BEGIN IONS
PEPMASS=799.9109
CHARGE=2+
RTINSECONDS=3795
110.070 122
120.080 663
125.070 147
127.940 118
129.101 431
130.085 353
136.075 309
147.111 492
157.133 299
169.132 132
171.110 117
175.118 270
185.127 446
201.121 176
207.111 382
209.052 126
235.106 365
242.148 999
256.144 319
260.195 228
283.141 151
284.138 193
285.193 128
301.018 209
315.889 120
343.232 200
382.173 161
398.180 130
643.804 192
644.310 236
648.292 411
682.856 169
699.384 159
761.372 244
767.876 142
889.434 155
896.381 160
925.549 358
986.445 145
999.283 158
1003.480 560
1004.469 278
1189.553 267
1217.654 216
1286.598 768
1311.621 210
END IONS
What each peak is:
imm. F: 120.080
y1-H2O: 129.101
y1-NH3: 130.085
imm. Y: 136.075
y1: 147.111
a2: 207.111
b2: 235.106
y2: 260.195
b3: 382.173
y11^2: 682.856
y8: 925.549
y10: 1217.654
Likeliest peptide: SFFYEPDRSPILK
Estimated probability: 90%
Other possibilities: none in contention
Mods: none
Formula: C76H111N17O21
Precursor error: -4.2 ppm
Share of listed intensity explained: 33%
Protein: (Glutamate-ammonia-ligase) adenylyltransferase, subunit B (glnEb, A0A0K2G9U0)
Position in protein: 552-564
Neutral mass: 1597.807 Da
Residues whose order the peaks leave open: S1-F2, Y4-E5, P6-I11
Probable second peptide in the scan: ALGAPWNQLSEQER (2+), giving y1 175.118, b2 185.127, b3 242.148, y5 648.292, y6 761.372, y7 889.434, y9 1189.553, y10 1286.598

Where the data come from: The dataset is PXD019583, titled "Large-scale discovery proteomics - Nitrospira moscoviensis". Derived from Nitrospira moscoviensis. The protein sample was treated with trypsin for digestion. Acquisition instrument: Q Exactive.